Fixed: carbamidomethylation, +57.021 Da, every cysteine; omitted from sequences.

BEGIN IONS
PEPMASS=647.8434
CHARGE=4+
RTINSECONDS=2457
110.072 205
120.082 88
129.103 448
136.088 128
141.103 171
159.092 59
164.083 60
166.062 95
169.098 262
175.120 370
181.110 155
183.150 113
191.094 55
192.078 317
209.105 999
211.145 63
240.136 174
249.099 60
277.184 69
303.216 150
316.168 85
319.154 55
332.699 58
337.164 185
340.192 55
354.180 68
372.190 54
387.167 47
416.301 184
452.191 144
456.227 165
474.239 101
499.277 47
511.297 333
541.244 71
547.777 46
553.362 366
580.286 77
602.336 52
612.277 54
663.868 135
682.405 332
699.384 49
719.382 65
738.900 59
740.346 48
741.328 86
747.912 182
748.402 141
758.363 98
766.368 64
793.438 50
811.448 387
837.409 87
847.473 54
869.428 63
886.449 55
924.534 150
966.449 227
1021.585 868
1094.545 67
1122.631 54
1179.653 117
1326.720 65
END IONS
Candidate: AHQDKWAEKPAFGTPLEEHLKR, confident
Modifications: none
Precursor error: +5.8 ppm
Explained intensity: 76%
Taxon: Homo sapiens
Precursor neutral mass: 2587.344 Da
Order not fixed by the main ion series: A1-H2
What each peak is:
110.072  immonium H
120.082  immonium F
141.103  internal PA-CO
159.092  immonium W
169.098  internal PA
175.120  y1
181.110  a2
183.150  internal PL-CO
191.094  b2-H2O
209.105  b2
211.145  internal PL
277.184  y4++
303.216  y2
316.168  internal PAF
319.154  b3-H2O
332.699  y5-H2O++
337.164  b3
372.190  internal QDK
387.167  internal WAE
416.301  y3
452.191  b4
474.239  internal PAFGT
511.297  y8++
547.777  b9++
553.362  y4
580.286  b5
663.868  y11++
682.405  y5
699.384  y12++
719.382  internal PLEEHL
738.900  y13-H2O++
747.912  y13++
766.368  b6
793.438  y6-H2O
811.448  y6
837.409  b7
924.534  y7
966.449  b8
1021.585  y8
1094.545  b9
1122.631  y9
1179.653  y10
1326.720  y11

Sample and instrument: The sample is from Homo sapiens. Proteolysis was carried out with trypsin. Fragmentation was done with HCD.